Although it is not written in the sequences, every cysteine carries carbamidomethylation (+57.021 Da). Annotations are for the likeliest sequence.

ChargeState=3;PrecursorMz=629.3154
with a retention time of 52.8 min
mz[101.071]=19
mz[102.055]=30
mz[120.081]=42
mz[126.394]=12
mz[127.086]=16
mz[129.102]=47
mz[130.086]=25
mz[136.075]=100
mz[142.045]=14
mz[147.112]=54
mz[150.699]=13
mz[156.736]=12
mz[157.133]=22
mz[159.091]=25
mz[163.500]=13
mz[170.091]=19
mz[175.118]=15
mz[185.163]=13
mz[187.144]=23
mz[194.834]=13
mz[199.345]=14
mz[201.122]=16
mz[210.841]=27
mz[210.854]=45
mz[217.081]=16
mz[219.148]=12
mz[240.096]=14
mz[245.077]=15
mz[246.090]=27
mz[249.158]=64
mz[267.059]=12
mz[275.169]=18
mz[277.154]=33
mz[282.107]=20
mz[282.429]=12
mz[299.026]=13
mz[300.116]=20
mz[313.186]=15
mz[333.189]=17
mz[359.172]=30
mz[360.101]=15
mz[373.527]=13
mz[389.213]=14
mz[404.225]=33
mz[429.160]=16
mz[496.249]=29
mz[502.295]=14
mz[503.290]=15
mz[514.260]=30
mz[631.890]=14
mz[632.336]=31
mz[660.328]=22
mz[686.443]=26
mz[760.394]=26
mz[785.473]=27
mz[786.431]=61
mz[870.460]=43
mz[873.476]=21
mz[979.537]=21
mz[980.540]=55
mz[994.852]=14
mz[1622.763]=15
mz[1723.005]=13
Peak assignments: 101.071 a1; 102.055 imm E; 129.102 y1-H2O; 130.086 y1-NH3; 147.112 y1; 159.091 imm W; 282.107 int. PSD-H2O; 300.116 int. PSD; 313.186 b3; 333.189 y2; 404.225 y3; 429.160 int. PSDE; 496.249 b5-H2O; 503.290 y4; 514.260 b5; 632.336 y5; 760.394 y6; 873.476 y7
Hits:
1) QAISNPSDEALQEVAWK: 99%
Theoretical neutral mass: 1884.9218 Da
Bond coverage: 9 of 16
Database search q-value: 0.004
Residues the ladder does not order: Q1-I3, S4-N5, P6-A10

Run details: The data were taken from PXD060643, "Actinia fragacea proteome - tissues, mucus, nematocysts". The sample derives from Actinia fragacea. Digestion: trypsin. Instrument for these spectra: Q Exactive HF.